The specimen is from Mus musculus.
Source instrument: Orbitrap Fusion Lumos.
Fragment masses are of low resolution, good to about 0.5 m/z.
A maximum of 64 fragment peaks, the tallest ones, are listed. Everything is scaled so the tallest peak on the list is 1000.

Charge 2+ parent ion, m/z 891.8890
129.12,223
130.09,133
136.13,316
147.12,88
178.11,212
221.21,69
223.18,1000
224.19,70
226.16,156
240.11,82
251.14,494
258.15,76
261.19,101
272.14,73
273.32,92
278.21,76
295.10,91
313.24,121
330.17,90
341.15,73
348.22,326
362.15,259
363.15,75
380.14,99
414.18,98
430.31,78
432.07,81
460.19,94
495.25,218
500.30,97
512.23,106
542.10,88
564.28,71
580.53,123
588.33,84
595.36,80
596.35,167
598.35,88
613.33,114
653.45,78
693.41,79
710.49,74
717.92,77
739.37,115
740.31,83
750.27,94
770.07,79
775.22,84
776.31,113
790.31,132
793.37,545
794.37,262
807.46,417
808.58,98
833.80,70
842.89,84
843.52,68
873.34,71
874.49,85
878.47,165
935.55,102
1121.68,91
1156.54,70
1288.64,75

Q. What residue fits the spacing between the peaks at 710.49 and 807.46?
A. The residue matching the gap of 96.97 is proline (P), residue mass 97.05.

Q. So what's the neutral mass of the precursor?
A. 1781.763 Da = 2 × (m/z − 1.00728).

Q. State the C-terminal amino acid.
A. K, lysine.

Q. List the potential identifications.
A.
- HIEDS[Phospho]GEKPNTFSNK: 0.99

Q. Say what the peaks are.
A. 223.18 is a2 | 251.14 is b2 | 807.46 is y7 | 348.22 is y3 | 362.15 is b3-18 | 129.12 is y1-18 | 495.25 is y4 or b4 | 596.35 is y5 | 878.47 is b8-98 | 935.55 is y8 | 261.19 is y2 | 380.14 is b3 | 808.58 is y7 13C | 750.27 is b7-98 | 1121.68 is y10 | 330.17 is y3-18 | 147.12 is y1 | 842.89 is parent-98(2+) | 770.07 is b14-98(2+) | 653.45 is y12-98(2+) | 717.92 is y13-98(2+) | 710.49 is y6 | 564.28 is b5-98

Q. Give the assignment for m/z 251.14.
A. That's b2 at m/z 251.14, in other words the first 2 residues (HI), charge 1+.

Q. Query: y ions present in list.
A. y1, y2, y3, y5, y6, y7, y8 and y10.